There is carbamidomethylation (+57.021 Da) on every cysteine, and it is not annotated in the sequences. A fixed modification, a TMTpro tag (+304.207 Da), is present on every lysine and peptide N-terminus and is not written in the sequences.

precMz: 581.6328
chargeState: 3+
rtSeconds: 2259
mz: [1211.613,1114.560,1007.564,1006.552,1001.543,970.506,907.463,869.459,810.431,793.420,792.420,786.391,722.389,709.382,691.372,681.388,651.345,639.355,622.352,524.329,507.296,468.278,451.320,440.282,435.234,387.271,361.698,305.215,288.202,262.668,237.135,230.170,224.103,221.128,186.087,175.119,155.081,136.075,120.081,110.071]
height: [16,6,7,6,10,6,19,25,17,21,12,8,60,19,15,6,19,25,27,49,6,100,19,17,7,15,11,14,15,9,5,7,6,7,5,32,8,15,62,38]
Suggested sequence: YPGSTFM(+15.99)DHVLR (near certain, 99%)
Formula: C72[13C]7H120N18[15N]2O22S
Precursor error: -1.0 ppm
Bond coverage: 10 of 11
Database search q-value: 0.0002
Organism: Homo sapiens
Measured neutral mass: 1741.877 Da
Labelled peaks: 110.071 is imm(H) | 120.081 is imm(F) | 136.075 is imm(Y) | 155.081 is internal PG | 175.119 is y1 | 237.135 is internal HV | 262.668 is y4++ | 288.202 is y2 | 305.215 is tag ion | 387.271 is y3 | 440.282 is a1 | 468.278 is b1 | 524.329 is y4 | 622.352 is b3 | 639.355 is y5 | 681.388 is a4 | 691.372 is b4-H2O | 709.382 is b4 | 722.389 is y6-CH4SO | 786.391 is y6 | 792.420 is b5-H2O | 810.431 is b5 | 869.459 is y7-CH4SO | 970.506 is y8-CH4SO | 1114.560 is y10-CH4SO | 1211.613 is y11-CH4SO

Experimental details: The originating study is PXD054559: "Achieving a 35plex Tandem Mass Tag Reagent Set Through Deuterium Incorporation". The biological source of the sample is Homo sapiens. Experimental condition: material: cells. Digestion: trypsin. Fragmentation by HCD.